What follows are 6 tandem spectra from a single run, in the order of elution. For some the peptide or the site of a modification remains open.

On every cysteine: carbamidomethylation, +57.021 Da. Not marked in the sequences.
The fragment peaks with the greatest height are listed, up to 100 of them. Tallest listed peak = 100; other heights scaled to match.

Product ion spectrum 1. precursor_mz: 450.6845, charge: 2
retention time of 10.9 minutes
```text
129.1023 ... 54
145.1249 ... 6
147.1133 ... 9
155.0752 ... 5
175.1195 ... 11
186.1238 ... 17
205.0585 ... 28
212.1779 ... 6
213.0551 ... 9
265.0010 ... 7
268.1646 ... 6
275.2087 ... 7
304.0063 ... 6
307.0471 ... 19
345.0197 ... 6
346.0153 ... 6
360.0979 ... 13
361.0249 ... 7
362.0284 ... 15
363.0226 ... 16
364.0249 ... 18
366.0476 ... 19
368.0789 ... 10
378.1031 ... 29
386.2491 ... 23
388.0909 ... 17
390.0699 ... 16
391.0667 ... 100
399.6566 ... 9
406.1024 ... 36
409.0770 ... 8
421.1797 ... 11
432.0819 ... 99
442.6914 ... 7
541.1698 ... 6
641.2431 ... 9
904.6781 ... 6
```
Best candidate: no confident match

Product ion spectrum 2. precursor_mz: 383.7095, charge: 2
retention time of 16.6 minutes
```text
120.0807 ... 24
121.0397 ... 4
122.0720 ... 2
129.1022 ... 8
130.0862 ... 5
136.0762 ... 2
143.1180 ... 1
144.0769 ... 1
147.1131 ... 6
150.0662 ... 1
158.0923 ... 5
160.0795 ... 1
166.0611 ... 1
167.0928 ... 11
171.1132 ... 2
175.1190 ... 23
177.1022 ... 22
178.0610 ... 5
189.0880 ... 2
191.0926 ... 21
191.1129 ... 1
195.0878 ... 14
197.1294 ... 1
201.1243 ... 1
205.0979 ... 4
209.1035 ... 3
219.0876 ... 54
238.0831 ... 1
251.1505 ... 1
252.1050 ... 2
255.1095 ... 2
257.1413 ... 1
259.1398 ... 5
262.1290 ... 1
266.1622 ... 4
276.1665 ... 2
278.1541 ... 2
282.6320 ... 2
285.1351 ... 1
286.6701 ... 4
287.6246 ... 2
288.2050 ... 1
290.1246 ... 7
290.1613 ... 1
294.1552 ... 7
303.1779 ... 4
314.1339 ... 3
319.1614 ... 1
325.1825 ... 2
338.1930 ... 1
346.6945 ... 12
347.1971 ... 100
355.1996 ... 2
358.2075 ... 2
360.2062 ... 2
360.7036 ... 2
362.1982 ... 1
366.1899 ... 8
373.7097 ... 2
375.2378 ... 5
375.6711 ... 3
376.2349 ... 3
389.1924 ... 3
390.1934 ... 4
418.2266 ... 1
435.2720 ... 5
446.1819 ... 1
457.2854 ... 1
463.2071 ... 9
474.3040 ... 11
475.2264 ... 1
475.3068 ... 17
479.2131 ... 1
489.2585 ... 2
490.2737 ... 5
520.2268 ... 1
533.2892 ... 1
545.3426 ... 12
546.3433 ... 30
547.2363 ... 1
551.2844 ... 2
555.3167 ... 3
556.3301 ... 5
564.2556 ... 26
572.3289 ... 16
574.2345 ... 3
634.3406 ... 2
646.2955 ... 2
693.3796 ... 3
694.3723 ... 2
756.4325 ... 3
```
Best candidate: KSSSVMK
Confidence in the match: 0.40
Not ruled out: none
Labelled peaks: 129.1022 (y1-H2O); 147.1131 (y1); 130.0862 (y1-NH3); 390.1934 (b4); 551.2844 (y5); 278.1541 (y2); 489.2585 (b5)

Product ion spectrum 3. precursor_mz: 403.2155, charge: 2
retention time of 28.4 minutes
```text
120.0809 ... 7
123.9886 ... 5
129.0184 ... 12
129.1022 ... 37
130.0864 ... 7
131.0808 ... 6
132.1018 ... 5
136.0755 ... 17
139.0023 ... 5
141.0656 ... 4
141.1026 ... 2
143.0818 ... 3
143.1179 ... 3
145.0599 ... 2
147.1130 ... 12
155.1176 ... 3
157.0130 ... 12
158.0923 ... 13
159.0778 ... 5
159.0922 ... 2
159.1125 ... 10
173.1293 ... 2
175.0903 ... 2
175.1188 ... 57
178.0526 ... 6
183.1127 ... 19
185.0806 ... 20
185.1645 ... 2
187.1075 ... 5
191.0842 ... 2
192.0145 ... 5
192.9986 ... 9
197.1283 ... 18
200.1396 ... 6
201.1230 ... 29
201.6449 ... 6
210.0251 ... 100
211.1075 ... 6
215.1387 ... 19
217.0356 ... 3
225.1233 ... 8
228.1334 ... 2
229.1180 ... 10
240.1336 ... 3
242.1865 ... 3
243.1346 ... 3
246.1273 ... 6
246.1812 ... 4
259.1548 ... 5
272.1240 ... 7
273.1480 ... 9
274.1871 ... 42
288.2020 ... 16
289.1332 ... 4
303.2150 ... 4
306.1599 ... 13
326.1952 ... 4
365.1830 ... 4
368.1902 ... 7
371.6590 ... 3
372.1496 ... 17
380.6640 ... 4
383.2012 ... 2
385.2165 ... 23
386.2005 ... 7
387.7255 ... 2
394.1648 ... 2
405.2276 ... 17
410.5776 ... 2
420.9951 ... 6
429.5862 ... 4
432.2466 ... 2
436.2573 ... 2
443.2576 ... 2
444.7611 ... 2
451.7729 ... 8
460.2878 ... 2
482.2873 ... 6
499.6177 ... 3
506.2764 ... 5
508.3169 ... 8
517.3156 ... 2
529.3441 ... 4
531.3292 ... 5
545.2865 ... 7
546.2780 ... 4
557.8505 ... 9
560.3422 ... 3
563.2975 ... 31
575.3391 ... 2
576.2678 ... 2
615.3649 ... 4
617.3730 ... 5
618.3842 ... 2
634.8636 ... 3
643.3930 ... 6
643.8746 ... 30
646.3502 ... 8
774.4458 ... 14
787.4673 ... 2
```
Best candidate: ELGTVMR
Confidence in the match: 0.80
Not ruled out: none
Labelled peaks: 175.1188 (y1); 563.2975 (y5); 215.1387 (a2); 405.2276 (y3); 306.1599 (y2); 158.0923 (y1-NH3); 273.1480 (y5-H2O++); 225.1233 (b2-H2O); 545.2865 (y5-H2O); 506.2764 (y4); 289.1332 (y2-NH3); 243.1346 (b2)

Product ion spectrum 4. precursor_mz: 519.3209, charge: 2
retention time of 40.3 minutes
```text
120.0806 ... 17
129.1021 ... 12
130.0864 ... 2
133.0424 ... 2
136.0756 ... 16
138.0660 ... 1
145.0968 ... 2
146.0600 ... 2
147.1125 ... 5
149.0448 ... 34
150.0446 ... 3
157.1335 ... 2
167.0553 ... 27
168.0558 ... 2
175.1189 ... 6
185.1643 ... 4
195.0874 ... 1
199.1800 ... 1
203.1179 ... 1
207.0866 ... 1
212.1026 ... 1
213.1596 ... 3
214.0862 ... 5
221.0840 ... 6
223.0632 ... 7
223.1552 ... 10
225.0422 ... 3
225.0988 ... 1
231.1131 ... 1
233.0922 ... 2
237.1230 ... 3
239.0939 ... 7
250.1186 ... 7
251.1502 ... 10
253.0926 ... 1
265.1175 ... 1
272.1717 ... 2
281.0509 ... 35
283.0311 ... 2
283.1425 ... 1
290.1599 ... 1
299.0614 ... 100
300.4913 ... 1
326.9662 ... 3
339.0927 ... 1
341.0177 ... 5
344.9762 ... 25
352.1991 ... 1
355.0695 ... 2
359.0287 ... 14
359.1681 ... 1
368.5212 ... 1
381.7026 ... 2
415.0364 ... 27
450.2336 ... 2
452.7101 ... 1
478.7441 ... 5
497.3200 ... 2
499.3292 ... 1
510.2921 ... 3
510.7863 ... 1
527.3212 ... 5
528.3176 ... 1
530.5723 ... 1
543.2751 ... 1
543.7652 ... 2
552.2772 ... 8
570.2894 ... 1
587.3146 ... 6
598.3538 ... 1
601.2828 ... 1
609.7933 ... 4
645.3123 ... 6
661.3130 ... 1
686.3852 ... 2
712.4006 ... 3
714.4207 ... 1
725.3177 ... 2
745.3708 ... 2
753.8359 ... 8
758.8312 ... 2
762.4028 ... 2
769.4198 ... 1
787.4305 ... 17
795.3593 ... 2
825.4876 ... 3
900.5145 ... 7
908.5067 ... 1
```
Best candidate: VLINAPPSVK
Confidence in the match: 0.75
Not ruled out: none
Labelled peaks: 129.1021 (y1-H2O); 527.3212 (y5); 147.1125 (y1); 185.1643 (a2); 712.4006 (y7); 213.1596 (b2); 825.4876 (y8); 510.2921 (y5-NH3); 130.0864 (y1-NH3); 598.3538 (y6)
Another precursor seems to contribute: HLTVPVSER/2 at m/z 519.29, with 175.1189 (y1); 251.1502 (b2); 352.1991 (b3); 587.3146 (y5); 686.3852 (y6); 787.4305 (y7); 900.5145 (y8)

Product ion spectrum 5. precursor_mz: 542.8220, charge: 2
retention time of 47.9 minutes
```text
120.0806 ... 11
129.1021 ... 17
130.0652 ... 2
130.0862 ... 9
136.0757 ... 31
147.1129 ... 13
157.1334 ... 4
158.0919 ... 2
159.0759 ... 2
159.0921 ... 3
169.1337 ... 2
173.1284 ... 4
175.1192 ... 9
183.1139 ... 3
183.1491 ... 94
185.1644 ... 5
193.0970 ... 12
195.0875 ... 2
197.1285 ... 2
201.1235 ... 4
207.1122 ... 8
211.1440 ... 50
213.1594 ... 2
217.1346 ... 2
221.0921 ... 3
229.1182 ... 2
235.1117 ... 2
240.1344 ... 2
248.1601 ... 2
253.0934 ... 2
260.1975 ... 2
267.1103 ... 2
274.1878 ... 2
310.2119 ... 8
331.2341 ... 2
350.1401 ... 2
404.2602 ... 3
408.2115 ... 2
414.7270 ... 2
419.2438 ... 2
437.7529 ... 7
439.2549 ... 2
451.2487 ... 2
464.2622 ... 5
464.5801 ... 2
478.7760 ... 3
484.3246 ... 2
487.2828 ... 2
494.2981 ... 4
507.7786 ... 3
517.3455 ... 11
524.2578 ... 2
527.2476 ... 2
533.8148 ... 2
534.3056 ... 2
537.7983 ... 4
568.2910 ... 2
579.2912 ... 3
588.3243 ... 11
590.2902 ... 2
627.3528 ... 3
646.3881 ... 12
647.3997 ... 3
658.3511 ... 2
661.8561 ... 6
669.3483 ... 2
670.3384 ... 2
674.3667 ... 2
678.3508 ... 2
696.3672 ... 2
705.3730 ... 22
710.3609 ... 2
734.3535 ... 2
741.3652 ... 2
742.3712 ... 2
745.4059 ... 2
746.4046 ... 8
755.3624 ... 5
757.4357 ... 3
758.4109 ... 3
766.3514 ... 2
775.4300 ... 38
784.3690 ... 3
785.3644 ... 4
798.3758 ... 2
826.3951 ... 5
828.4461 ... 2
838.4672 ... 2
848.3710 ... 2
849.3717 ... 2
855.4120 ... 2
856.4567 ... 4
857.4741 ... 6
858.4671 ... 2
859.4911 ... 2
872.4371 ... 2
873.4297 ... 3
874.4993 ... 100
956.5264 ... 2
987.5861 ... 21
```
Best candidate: unknown

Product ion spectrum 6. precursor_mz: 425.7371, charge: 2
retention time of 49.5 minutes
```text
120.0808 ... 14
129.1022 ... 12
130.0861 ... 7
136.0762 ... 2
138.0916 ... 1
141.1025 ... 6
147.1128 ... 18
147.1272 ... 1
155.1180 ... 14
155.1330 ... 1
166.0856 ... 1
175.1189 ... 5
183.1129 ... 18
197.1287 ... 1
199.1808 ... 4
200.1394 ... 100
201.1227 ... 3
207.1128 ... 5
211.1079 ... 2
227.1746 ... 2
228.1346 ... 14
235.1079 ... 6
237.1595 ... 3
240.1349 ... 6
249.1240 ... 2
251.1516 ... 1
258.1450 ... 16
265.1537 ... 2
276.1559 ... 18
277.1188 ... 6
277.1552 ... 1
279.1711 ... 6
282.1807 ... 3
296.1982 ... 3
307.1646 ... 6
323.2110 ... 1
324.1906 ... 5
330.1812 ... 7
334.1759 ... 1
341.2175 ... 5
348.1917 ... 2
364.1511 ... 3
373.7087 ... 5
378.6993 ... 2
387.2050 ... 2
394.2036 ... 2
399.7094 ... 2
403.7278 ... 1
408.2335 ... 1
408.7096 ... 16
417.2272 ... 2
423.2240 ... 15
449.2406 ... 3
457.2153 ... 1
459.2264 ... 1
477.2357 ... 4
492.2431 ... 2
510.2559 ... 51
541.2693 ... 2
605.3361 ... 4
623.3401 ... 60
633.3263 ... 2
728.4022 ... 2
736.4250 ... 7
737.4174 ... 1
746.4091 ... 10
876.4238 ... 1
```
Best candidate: NLLSFEK
Confidence in the match: 0.95
Not ruled out: none
Modifications: none
Chemical formula: C39H63N9O12
Theoretical neutral mass: 849.4596 Da
Intensity explained: 77%
Labelled peaks: 200.1394 (a2); 623.3401 (y5); 510.2559 (y4); 147.1128 (y1); 183.1129 (internal-LS-H2O); 276.1559 (y2); 258.1450 (y2-H2O); 423.2240 (y3); 228.1346 (b2); 120.0808 (imm(F)); 129.1022 (y1-H2O); 736.4250 (y6); 330.1812 (internal-LSF-H2O); 130.0861 (y1-NH3); 235.1079 (internal-SF); 277.1188 (internal-FE); 207.1128 (internal-SF-CO); 324.1906 (b3-NH3); 341.2175 (b3); 199.1808 (internal-LL-CO); 477.2357 (internal-LSFE); 201.1227 (internal-LS); 364.1511 (internal-SFE); 348.1917 (internal-LSF); 492.2431 (y4-H2O); 211.1079 (b2-NH3); 227.1746 (internal-LL); 417.2272 (p-NH3++); 249.1240 (internal-FE-CO); 323.2110 (b3-H2O)

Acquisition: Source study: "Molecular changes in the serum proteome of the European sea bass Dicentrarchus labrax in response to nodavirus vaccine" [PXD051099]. Taxonomy: Dicentrarchus labrax. Sample conditions: material: blood serum. Proteolytic enzyme: trypsin. Instrument: Orbitrap Exploris 480.